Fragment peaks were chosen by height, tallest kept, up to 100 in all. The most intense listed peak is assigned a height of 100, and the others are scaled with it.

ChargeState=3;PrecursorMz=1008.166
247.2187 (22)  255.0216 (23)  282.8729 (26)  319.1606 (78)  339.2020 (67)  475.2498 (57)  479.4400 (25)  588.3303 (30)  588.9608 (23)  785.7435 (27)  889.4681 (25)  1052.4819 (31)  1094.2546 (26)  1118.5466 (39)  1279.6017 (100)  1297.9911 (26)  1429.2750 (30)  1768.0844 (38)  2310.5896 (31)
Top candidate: AAIGHPFDENLNPLQTWC(cam)EQLLGVN(deam)GK
Est. probability: 55%
Alternative assignments: none close
Neutral mass: 3021.476 Da
Annotation: b12 (1279.6017); y3 (319.1606); int PLQ (339.2020); y5 (475.2498); y10 (1118.5466); b10 (1052.4819); y6 (588.3303)

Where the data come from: The sample is from Sparus aurata. Sample details: material: skin mucus; treatment: hypoxia. Digestion enzyme: trypsin. The peptides were measured on Q Exactive.